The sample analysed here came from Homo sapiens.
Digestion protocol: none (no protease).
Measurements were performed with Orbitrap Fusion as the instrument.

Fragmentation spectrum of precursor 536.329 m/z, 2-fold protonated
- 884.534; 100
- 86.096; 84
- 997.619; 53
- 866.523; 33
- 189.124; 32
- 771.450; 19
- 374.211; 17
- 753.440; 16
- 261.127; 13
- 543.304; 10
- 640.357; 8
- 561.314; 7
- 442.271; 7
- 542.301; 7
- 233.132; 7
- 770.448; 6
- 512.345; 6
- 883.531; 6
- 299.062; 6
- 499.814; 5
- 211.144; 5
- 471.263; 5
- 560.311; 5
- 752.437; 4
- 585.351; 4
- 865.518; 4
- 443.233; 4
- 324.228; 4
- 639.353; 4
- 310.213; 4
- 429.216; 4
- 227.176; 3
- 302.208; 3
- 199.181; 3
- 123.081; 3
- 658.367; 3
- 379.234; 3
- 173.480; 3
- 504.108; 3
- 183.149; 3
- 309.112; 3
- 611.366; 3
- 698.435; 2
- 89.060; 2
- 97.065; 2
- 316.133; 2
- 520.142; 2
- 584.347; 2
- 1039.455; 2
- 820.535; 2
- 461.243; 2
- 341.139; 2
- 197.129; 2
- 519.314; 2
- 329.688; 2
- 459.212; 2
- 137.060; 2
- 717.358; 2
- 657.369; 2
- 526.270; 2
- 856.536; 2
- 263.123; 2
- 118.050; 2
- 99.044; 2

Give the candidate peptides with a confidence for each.
M[+15.9949]LLSVPLLLG
Certainty: high, 99%

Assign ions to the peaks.
y2 +LG at 189.124, y3 +L at 302.208, y5 +PL at 512.345, b2 +M[+15.9949]L at 261.127, b3 +L at 374.211, b4 +S at 461.243, b5 +V at 560.311, b6 +P at 657.369, b7 +L at 770.448, b8 +L at 883.531, b2-CH4SO at 197.129, b3-CH4SO at 310.213, b4-H2O at 443.233, b5-H2O at 542.301, b6-H2O at 639.353, b7-H2O at 752.437, b8-H2O at 865.518, a2 at 233.132, internal PLL at 324.228, imm. L/I at 86.096

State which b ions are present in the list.
b2, b3, b4, b5, b6, b7 and b8.